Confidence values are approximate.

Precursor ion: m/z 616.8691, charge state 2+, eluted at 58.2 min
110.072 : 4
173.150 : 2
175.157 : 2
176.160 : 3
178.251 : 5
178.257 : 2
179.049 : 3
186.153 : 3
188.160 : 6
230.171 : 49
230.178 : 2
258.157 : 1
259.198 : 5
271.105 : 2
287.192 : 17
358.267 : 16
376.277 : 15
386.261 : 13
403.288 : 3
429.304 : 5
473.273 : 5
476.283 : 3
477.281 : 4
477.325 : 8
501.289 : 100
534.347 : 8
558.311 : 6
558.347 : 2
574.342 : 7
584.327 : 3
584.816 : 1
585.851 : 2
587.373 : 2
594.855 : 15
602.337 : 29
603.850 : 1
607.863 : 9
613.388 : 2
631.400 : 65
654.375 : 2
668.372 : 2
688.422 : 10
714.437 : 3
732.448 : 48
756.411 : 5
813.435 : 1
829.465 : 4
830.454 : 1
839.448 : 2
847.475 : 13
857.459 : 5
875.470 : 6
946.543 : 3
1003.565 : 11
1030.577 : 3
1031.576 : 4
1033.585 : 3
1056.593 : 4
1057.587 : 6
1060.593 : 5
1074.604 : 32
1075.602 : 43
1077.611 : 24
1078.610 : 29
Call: (+229.16)-GVDTPGTK(+229.16)
Match probability: 99%
Modified residues: a TMT 6/10/11-plex tag on the N-terminus and a TMT 6/10/11-plex tag on K8 | Monoisotopic mass: 1231.7178 Da | Precursor error: +4.7 ppm | Bond coverage: 7 of 7 | Species: Desulfitobacterium hafniense | Observed mass: 1231.724 Da
Fragment assignments: 230.171 (tag ion); 259.198 (a_1); 287.192 (b_1); 358.267 (a_2); 376.277 (y_1); 386.261 (b_2); 477.325 (y_2); 501.289 (b_3); 534.347 (y_3); 574.342 (a_4); 584.327 (b_4-H2O); 602.337 (b_4); 607.863 (prec-H2O(2+)); 613.388 (y_4-H2O); 631.400 (y_4); 714.437 (y_5-H2O); 732.448 (y_5); 756.411 (b_6); 829.465 (y_6-H2O); 830.454 (y_6-NH3); 839.448 (b_7-H2O); 847.475 (y_6); 857.459 (b_7); 946.543 (y_7)

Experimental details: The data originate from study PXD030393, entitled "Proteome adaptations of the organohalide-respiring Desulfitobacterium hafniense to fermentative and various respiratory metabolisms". The sample was taken from Desulfitobacterium hafniense DCB-2. The sample: strain: DCB-2; material: cells; extract: OFF-Gel peptide fraction; fraction: 03. Digestion enzyme: trypsin. Spectra were acquired by HCD fragmentation; the instrument was Orbitrap Fusion Lumos.